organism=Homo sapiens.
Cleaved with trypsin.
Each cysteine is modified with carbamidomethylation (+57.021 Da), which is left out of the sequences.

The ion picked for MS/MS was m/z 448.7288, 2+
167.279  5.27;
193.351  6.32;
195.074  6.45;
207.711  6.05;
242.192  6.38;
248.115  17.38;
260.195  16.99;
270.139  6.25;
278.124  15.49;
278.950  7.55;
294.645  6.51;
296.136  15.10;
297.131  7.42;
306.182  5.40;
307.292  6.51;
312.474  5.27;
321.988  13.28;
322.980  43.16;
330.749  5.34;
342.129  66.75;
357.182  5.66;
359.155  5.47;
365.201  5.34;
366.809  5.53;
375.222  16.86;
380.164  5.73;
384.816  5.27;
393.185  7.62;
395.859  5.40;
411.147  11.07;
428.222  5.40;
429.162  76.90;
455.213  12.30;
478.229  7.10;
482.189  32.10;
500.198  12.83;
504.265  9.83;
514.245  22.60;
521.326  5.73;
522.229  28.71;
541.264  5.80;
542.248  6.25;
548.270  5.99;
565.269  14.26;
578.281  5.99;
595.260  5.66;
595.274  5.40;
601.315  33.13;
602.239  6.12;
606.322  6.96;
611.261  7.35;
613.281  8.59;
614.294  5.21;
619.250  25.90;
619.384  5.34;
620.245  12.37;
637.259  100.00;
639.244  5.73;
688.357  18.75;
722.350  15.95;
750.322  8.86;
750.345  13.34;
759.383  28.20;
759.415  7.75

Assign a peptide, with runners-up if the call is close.
HASPEDIK (near certain, 99%)

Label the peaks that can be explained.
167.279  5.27 ?;
193.351  6.32 ?;
195.074  6.45 ?;
207.711  6.05 ?;
242.192  6.38 ?;
248.115  17.38 ?;
260.195  16.99 y2+;
270.139  6.25 ?;
278.124  15.49 b3-H2O+;
278.950  7.55 ?;
294.645  6.51 ?;
296.136  15.10 b3+;
297.131  7.42 ?;
306.182  5.40 ?;
307.292  6.51 ?;
312.474  5.27 ?;
321.988  13.28 ?;
322.980  43.16 ?;
330.749  5.34 ?;
342.129  66.75 internal PED;
357.182  5.66 ?;
359.155  5.47 ?;
365.201  5.34 ?;
366.809  5.53 ?;
375.222  16.86 y3+;
380.164  5.73 ?;
384.816  5.27 ?;
393.185  7.62 b4+;
395.859  5.40 ?;
411.147  11.07 ?;
428.222  5.40 ?;
429.162  76.90 internal SPED;
455.213  12.30 internal PEDI;
478.229  7.10 ?;
482.189  32.10 ?;
500.198  12.83 ?;
504.265  9.83 y4+;
514.245  22.60 ?;
521.326  5.73 ?;
522.229  28.71 b5+;
541.264  5.80 ?;
542.248  6.25 ?;
548.270  5.99 ?;
565.269  14.26 ?;
578.281  5.99 ?;
595.260  5.66 ?;
595.274  5.40 ?;
601.315  33.13 y5+;
602.239  6.12 ?;
606.322  6.96 ?;
611.261  7.35 ?;
613.281  8.59 ?;
614.294  5.21 ?;
619.250  25.90 b6-H2O+;
619.384  5.34 ?;
620.245  12.37 ?;
637.259  100.00 b6+;
639.244  5.73 ?;
688.357  18.75 y6+;
722.350  15.95 ?;
750.322  8.86 ?;
750.345  13.34 b7+;
759.383  28.20 y7+;
759.415  7.75 ?